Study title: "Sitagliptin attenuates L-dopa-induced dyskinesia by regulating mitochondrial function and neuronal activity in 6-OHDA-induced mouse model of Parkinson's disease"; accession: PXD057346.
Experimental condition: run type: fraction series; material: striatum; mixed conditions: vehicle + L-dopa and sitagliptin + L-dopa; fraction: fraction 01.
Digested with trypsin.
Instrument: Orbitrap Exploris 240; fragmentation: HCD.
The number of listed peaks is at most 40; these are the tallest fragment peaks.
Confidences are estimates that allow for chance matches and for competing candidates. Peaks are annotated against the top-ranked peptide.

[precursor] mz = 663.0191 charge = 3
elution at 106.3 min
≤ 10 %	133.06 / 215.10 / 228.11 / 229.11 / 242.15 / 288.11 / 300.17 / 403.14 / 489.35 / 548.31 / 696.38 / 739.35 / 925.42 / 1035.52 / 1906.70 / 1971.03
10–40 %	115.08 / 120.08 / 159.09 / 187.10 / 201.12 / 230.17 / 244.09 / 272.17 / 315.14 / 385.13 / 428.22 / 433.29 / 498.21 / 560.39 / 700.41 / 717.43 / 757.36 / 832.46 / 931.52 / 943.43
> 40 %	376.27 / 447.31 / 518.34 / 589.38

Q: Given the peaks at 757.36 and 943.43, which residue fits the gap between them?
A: The gap comes to 186.07. The residue that fits is tryptophan (W), residue mass 186.08.

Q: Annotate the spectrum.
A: [(376.27, "y1"), (447.31, "y2"), (518.34, "y3"), (589.38, "y4"), (717.43, "y5"), (832.46, "y6"), (931.52, "y7"), (229.11, "b2"), (757.36, "b7"), (943.43, "b8"), (700.41, "y5-NH3"), (498.21, "b5-H2O"), (739.35, "b7-H2O"), (925.42, "b8-H2O"), (201.12, "a2"), (187.10, "int(VD-CO)"), (215.10, "int(VD)"), (242.15, "int(IQ)"), (244.09, "int(DQ)"), (272.17, "int(WI-CO)"), (288.11, "int(EGT)"), (300.17, "int(WI)"), (315.14, "int(QW)"), (403.14, "int(DEGT)"), (428.22, "int(IQW)"), (159.09, "immonium W"), (230.17, "intact tag")]

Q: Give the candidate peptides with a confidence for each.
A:
1. LDEGTIQWIVDQAAAK[TMT6plex] | 0.99

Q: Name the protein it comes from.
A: Myotubularin-related protein 5 (Sbf1, Q6ZPE2), residues 508 to 523.

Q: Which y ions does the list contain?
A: y1, y2, y3, y4, y5, y6 and y7.